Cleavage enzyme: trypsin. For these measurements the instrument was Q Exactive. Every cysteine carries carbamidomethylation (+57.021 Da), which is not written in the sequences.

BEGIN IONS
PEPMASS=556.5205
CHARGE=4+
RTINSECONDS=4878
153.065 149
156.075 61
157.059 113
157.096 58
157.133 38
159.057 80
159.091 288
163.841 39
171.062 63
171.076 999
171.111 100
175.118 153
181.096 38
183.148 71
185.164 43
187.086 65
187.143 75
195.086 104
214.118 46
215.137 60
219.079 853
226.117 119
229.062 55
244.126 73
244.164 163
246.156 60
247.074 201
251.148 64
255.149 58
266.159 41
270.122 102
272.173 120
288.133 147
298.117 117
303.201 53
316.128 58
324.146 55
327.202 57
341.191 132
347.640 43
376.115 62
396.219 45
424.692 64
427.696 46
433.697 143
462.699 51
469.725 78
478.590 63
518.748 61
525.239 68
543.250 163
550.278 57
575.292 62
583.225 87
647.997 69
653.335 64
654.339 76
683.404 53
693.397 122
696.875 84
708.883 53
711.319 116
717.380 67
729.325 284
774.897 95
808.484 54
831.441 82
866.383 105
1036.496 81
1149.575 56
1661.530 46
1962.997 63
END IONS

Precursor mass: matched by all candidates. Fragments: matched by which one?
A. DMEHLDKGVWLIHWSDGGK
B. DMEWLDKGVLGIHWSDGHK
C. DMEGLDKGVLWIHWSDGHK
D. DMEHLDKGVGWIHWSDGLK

Candidate B. b and y ions matched in the spectrum: 2 for A, 16 for B, 7 for C and 2 for D.

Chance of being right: 99%
Peak assignments:
  341.191 y3
  543.250 y5
  729.325 y6
  866.383 y7
  433.697 y7²⁺
  1036.496 y9
  518.748 y9²⁺
  1149.575 y10
  575.292 y10²⁺
  653.335 y12²⁺
  717.380 y13²⁺
  478.590 y13³⁺
  774.897 y14²⁺
  831.441 y15²⁺
  247.074 b2
  376.115 b3
  266.159 y2-H2O
  525.239 y5-H2O
  711.319 y6-H2O
  424.692 y7-H2O²⁺
  229.062 b2-H2O
  219.079 a2
  157.096 int GV
  171.111 int LG
  195.086 int GH
  244.126 int DK
  251.148 int IH
  288.133 int EW-CO
  298.117 int EW-H2O
  316.128 int EW
  324.146 int HW
  327.202 int GVLG
  159.091 imm. W